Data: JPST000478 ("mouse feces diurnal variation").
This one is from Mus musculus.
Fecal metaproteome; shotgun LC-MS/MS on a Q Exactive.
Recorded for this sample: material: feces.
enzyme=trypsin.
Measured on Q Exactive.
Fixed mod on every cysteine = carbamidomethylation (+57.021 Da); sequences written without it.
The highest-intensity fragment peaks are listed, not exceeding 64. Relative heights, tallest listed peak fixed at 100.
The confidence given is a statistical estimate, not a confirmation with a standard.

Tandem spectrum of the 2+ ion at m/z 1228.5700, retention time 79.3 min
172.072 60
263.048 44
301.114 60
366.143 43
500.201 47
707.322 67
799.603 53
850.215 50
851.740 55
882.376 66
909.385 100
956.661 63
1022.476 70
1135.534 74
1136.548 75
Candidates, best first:
  NGEYQTDGTEILLLSDGEDSTAK (strong, 90%)
Molecular formula: C102H162N26O44
Calculated mass: 2455.1238 Da
Precursor error: +0.7 ppm
Stretches of unproven order: N1-G2, Y4-L12, S15-D16, G17-K23
Labelled peaks:
909.385 → y9
1135.534 → y11
1022.476 → y10
707.322 → y7
301.114 → b3
172.072 → b2